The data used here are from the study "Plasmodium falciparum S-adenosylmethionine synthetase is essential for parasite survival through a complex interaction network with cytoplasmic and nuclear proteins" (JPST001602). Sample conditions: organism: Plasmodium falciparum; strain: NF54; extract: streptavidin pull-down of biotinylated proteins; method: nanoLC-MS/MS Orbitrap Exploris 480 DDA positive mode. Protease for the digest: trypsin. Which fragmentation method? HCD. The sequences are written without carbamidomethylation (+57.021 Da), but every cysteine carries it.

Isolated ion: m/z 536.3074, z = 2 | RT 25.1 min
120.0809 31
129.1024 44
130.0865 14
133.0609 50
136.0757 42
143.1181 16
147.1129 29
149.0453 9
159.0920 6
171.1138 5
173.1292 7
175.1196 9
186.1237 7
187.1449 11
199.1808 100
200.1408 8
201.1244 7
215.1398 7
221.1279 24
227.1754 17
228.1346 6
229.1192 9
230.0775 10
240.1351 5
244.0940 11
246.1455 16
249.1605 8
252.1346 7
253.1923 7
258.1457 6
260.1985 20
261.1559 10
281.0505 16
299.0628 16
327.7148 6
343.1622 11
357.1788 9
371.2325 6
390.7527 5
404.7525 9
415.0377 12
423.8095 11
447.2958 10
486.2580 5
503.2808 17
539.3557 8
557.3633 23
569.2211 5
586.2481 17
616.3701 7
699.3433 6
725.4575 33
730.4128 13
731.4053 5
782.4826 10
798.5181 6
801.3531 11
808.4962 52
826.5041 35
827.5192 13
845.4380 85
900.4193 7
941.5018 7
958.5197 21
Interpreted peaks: y1-H2O at 129.10, y1-NH3 at 130.09, y1 at 147.11, a2 at 199.18, b2 at 227.18, y2 at 260.20, int IDN at 343.16, int INE at 357.18, y3-H2O at 371.23, y4-NH3 at 486.26, y4 at 503.28, y5 at 616.37, y6 at 730.41, y7 at 845.44, y8-NH3 at 941.50, y8 at 958.52
ID: IIDNINEIK
Probability correct: 99%
Modifications: none | Precursor error: +2.9 ppm | Cleavages seen: 7 of 8 | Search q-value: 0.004 | Measured neutral mass: 1070.600 Da